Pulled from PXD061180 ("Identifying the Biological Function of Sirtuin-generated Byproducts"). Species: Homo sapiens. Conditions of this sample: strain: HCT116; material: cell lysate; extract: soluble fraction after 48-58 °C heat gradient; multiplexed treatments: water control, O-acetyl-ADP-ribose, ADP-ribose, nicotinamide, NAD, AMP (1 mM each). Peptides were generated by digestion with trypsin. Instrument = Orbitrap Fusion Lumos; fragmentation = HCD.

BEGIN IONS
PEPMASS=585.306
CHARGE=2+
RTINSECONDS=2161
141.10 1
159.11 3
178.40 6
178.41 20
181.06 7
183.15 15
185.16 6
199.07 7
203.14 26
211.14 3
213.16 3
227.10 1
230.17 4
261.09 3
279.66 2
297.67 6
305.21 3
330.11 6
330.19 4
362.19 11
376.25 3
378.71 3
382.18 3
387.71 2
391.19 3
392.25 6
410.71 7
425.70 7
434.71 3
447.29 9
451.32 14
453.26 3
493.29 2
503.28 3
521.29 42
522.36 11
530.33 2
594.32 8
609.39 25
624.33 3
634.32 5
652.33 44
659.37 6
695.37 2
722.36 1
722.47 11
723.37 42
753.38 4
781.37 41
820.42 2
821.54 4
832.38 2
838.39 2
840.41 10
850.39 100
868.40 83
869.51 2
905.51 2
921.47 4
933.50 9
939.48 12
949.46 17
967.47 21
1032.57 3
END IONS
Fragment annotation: 185.16 [internal VL-CO] | 203.14 [y(2)] | 213.16 [internal VL] | 261.09 [internal EM] | 305.21 [whole tag] | 392.25 [b(1)] | 493.29 [a(2)] | 503.28 [b(2)-H2O] | 521.29 [b(2)] | 624.33 [a(3)] | 634.32 [b(3)-H2O] | 652.33 [b(3)] | 753.38 [a(4)] | 781.37 [b(4)] | 840.41 [a(5)] | 850.39 [b(5)-H2O] | 868.40 [b(5)] | 939.48 [a(6)] | 949.46 [b(6)-H2O] | 967.47 [b(6)]
Proposed peptide: [TMTpro]-SEMESVLA [0.99]
Modified residues: a TMTpro tag on the N-terminus; Calculated mass: 1168.5970 Da; Share of listed intensity explained: 60%; Protein match: Glycine--tRNA ligase (GARS1, P41250); Residues: 237-244; Organism: Homo sapiens; Order not fixed by the main ion series: L7-A8